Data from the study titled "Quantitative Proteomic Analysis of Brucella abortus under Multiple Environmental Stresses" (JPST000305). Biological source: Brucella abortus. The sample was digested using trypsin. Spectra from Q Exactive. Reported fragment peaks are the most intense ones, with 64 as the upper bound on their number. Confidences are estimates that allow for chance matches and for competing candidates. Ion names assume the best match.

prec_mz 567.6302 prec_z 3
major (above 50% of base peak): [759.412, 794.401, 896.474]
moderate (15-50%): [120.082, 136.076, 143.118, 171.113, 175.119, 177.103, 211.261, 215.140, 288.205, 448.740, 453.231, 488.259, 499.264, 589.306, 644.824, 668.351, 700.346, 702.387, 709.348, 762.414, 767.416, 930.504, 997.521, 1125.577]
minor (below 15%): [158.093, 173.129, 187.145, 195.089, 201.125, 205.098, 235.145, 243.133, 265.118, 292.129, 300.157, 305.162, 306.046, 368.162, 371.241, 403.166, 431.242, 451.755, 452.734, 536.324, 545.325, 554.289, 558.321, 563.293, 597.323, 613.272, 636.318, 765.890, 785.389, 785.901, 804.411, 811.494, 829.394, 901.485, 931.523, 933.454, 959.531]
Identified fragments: 136.076 = Imm-Y, 143.118 = a2, 158.093 = y1-NH3, 171.113 = b2, 175.119 = y1, 187.145 = int(LT-CO), 195.089 = int(HG), 215.140 = int(LT), 243.133 = int(IE), 292.129 = int(YQ), 300.157 = int(GIE), 431.242 = y4, 448.740 = y9^2, 488.259 = y5, 499.264 = y10^2, 554.289 = y11-H2O^2, 563.293 = y11^2, 589.306 = y6, 636.318 = y12-NH3^2, 644.824 = y12^2, 700.346 = y13-H2O^2, 702.387 = y7, 709.348 = y13^2, 759.412 = y8, 765.890 = y14^2, 785.389 = y15-H2O^2, 794.401 = y15^2, 896.474 = y9, 997.521 = y10, 1125.577 = y11
Top hit: IGIEYQTHGLTGANAR
Estimated probability: 99%
PTMs: none; Molecular formula: C73H117N23O24; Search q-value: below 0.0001; From protein: Peptidase, M24 family (BruAb1_1520, Q57BY6); Protein's organism: Brucella abortus; Measured neutral mass: 1699.869 Da; Residues the ladder does not order: A13-A15